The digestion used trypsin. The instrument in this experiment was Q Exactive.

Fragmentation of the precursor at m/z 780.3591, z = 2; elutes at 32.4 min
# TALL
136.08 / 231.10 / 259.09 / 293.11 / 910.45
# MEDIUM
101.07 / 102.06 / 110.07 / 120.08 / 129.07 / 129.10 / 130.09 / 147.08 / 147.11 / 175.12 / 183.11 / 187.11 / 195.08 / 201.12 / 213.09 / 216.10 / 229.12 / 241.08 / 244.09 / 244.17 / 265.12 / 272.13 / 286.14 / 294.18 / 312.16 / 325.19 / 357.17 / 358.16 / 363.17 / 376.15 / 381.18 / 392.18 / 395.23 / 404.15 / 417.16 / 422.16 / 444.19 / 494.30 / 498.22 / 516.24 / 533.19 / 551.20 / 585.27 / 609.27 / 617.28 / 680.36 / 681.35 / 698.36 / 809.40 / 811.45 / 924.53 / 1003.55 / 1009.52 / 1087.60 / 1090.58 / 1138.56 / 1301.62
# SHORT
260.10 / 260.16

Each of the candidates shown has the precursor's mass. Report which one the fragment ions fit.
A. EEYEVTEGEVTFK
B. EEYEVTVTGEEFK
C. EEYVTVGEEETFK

A: EEYEVTEGEVTFK.

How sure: 99%
Fragment matches: y1 = 147.11 | y2 = 294.18 | y3 = 395.23 | y4 = 494.30 | y6 = 680.36 | y7 = 809.40 | y8 = 910.45 | y9 = 1009.52 | y10 = 1138.56 | y11 = 1301.62 | b2 = 259.09 | b3 = 422.16 | b4 = 551.20 | y1-18 = 129.10 | y1-17 = 130.09 | b2-18 = 241.08 | b3-18 = 404.15 | b4-18 = 533.19 | a1 = 102.06 | a2 = 231.10 | VT-18 internal = 183.11 | VT internal = 201.12 | EV internal = 229.12 | EY-28 internal = 265.12 | GEV internal = 286.14 | EY internal = 293.11 | YEV internal = 392.18 | TEGE internal = 417.16 | imm F = 120.08 | imm Y = 136.08